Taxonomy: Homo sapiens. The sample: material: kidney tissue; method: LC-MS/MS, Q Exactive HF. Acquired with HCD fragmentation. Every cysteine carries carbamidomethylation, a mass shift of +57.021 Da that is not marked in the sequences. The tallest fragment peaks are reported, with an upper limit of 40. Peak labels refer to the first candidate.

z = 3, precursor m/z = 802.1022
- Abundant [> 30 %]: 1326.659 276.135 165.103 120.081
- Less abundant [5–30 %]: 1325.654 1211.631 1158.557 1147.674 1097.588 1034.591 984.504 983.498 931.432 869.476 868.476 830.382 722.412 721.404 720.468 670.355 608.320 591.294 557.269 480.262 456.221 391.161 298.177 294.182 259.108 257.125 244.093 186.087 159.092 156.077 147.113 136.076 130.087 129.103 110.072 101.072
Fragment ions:
imm Q 101.072
imm H 110.072
y1 156.077
y2 257.125
b3 298.177
y4 456.221
y5 557.269
y6 670.355
b7 720.468
y7 830.382
y8 931.432
b10 1034.591
y21^2+ 1097.588
b11 1147.674
y11 1158.557
Best match: LPSLPLVQGELVGGLTCLTAQTH
Confidence in the match: confident, 99%
Other possibilities: none
Chemical formula: C106H178N28O33S
Monoisotopic mass: 2403.2832 Da
Error: +0.7 ppm
Matched intensity: 27%
Cleavages seen: 13 of 22
Taxon: Homo sapiens
Observed mass: 2403.285 Da
Likely co-fragmented peptide: FQDNLDFIQWFK, charge 2, m/z 800.89; its peaks: y1 147.113, b2 276.135, y2 294.182, b3 391.161, y3 480.262, y4 608.320, y5 721.404, y6 868.476, y7 983.498, y10 1325.654